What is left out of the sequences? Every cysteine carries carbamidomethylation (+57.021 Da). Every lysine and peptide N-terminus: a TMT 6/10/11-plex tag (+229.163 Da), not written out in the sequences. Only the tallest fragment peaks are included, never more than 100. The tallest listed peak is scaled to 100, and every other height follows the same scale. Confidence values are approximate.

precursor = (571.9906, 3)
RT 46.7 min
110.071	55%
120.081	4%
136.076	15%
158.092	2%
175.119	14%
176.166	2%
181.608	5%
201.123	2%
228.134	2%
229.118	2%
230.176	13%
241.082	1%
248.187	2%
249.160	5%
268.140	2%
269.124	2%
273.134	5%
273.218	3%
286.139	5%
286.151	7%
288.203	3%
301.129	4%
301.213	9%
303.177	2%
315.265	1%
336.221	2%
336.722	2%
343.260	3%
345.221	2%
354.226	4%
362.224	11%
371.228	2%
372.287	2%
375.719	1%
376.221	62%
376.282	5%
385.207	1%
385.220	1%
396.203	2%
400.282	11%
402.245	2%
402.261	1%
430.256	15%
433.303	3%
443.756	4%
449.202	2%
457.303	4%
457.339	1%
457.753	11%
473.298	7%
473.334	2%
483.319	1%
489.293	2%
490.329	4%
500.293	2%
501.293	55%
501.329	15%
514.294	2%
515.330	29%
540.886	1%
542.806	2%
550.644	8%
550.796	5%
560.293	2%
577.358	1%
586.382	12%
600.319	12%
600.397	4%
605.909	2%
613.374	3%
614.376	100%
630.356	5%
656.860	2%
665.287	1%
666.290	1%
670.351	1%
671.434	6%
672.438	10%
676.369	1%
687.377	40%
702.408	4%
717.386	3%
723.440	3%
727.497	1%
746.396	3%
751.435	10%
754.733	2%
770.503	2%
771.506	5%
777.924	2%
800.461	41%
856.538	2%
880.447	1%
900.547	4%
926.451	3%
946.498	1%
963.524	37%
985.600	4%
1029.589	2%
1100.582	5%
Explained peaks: y1+ +R = 175.119; y2+ +Q = 303.177; y3+ +V = 402.245; y4+ +L = 515.330; y5+ +D = 630.356; y6+ +G = 687.377; y7+ +I = 800.461; y8+ +Y = 963.524; y9+ +H = 1100.582; y9++ = 550.796; b1+ +A = 301.213; b2+ +E = 430.256; b3+ +A = 501.293; b4+ +I = 614.376; b5+ +H = 751.435; b5++ = 376.221; b6++ +Y = 457.753; b7++ +I = 514.294; b8++ +G = 542.806; b9++ +D = 600.319; b10++ +L = 656.860; y1-NH3+ = 158.092; y2-NH3+ = 286.151; y3-NH3+ = 385.220; y6-NH3+ = 670.351; y8-NH3+ = 946.498; a2+ = 402.261; a3+ = 473.298; a4+ = 586.382; a5+ = 723.440; DL-CO internal = 201.123; VQ internal = 228.134; DL internal = 229.118; HY-CO internal = 273.134; IGD internal = 286.139; HY internal = 301.129; GDLV internal = 385.207; YIGD internal = 449.202; imm. H = 110.071; imm. Y = 136.076
Leading candidate: AEAIHYIGDLVQR
Estimated confidence: confident, 99%
Modifications: only the fixed ones
Share of listed intensity explained: 74%
Bond coverage: 12 of 12
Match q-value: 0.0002
Source protein: DNA-directed RNA polymerase subunit alpha (rpoA, P0A7Z6)
Location: 272-284
Species: Escherichia coli

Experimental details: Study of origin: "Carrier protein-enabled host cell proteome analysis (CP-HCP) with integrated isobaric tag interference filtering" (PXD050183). Sample origin: Escherichia coli. The sample: strain: DH5-alpha; material: cell lysate digest; medium: LB broth. The protein sample was treated with trypsin for digestion. Mass spectrometer Orbitrap Fusion, fragmentation HCD.